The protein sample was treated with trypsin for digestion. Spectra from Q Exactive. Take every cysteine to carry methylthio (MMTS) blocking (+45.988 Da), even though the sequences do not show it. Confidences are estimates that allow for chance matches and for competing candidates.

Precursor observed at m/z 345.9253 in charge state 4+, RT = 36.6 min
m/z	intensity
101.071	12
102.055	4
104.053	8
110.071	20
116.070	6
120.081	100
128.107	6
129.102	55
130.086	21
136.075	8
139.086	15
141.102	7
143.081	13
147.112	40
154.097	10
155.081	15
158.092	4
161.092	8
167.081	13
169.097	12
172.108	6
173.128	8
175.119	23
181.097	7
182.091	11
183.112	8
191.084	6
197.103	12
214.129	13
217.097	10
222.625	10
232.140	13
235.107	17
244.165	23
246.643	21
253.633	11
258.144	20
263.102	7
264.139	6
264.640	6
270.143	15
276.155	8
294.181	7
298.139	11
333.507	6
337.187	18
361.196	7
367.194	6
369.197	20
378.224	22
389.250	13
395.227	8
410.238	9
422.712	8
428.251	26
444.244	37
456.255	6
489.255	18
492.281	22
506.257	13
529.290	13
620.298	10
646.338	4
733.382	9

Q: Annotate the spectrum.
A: 175.12 y1 | 232.14 y2 | 369.20 y3 | 506.26 y4 | 253.63 y4 2+ | 620.30 y5 | 733.38 y6 | 367.19 y6 2+ | 158.09 y1-NH3 | 214.13 y2-H2O | 422.71 y7-NH3 2+ | 183.11 b2-H2O | 270.14 b3-H2O | 173.13 a2 | 101.07 Q immonium | 104.05 M immonium | 110.07 H immonium

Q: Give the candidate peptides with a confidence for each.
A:
1. VTSMTQLNHHGR (99%)

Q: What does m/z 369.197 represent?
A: At m/z 369.197 the ion is y3, which denotes the last 3 residues (HGR), charge 1+.

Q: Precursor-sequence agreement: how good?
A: Computed m/z 345.9255, giving -0.5 ppm error.